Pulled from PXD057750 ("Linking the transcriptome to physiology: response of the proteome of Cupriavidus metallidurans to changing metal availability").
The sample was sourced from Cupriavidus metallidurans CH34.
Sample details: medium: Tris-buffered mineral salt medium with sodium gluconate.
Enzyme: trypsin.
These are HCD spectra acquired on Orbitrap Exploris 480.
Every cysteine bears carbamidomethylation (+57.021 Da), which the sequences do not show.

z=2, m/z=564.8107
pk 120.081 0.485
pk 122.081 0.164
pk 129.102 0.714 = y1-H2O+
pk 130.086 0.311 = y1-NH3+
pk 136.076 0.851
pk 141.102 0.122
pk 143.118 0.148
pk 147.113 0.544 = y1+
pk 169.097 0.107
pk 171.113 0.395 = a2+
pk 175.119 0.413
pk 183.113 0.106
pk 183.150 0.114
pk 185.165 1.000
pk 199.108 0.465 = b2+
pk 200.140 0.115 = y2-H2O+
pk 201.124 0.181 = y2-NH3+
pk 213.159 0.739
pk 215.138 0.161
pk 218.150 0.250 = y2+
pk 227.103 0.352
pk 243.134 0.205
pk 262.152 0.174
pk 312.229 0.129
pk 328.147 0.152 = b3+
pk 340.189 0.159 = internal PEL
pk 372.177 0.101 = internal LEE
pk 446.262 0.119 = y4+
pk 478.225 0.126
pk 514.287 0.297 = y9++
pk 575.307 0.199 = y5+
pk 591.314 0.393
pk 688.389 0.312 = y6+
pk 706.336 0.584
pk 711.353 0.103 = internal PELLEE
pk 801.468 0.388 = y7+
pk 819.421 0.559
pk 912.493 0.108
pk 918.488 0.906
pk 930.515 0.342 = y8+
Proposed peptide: TPELLEEVAK - very high, 99%
Error: -0.5 ppm | Matched intensity: 39% | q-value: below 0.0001 | Organism: Cupriavidus metallidurans | Precursor neutral mass: 1127.607 Da